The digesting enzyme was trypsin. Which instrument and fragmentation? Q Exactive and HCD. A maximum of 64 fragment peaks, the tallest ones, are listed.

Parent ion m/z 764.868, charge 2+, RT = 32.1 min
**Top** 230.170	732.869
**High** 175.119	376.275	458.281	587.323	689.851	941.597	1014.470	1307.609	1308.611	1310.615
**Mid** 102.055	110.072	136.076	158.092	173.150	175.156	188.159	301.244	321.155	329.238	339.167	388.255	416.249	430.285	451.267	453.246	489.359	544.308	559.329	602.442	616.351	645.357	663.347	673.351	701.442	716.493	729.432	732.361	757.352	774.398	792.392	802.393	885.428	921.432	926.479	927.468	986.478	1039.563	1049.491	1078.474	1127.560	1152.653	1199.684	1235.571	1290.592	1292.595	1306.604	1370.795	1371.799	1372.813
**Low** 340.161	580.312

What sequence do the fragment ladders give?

Precursor: m/z 764.868; charge: 2+; neutral mass: 1527.721 Da.

The y ions, taken from the C-terminus, build up from water plus a proton (19.018):
y1 175.119: +156.101 = R
y3 451.267: +276.148 = possibly L/I + Y
y4 580.312: +129.045 = E
From the final y ion to the full peptide (MH+): 948.42 = a gap that this step does not resolve

b series, read from the N-terminus, starting from a proton (1.007):
b1 416.249: +415.242 = W with the terminal +229.16
b2 544.308: +128.059 = Q
b3 673.351: +129.043 = E
b4 802.393: +129.042 = E
b6 1078.474: +276.081 = possibly E + M(+15.99)
What remains between the final b ion and the whole peptide (MH+, less water)? 432.24 = a gap that this step does not resolve

Joining the ladders at b 802.393 and y 580.312: 147.03 = M(+15.99)

The steps fix [TMT6plex]-WQEEM[Oxidation]E[gap 276.148]R, where a mass stands for residues that they leave open.

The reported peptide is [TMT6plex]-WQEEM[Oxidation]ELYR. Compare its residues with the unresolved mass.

- LY: calculated 276.147, observed 276.148
Calculated mass 1527.723 Da; observed 1527.721 Da.

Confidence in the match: 99%
Annotated peaks:
732.869: precursor-CH4SO²⁺
230.170: tag ion
175.119: y1
1014.470: b6-CH4SO
802.393: b4
136.076: Y immonium
673.351: b3
416.249: b1
451.267: y3
544.308: b2
1049.491: y8-CH4SO
321.155: y2-NH3
1127.560: b7-CH4SO
663.347: y5-CH4SO
388.255: a1
885.428: b5-CH4SO
774.398: a4
158.092: y1-NH3
921.432: y7-CH4SO
792.392: y6-CH4SO
102.055: E immonium
645.357: a3
1078.474: b6
580.312: y4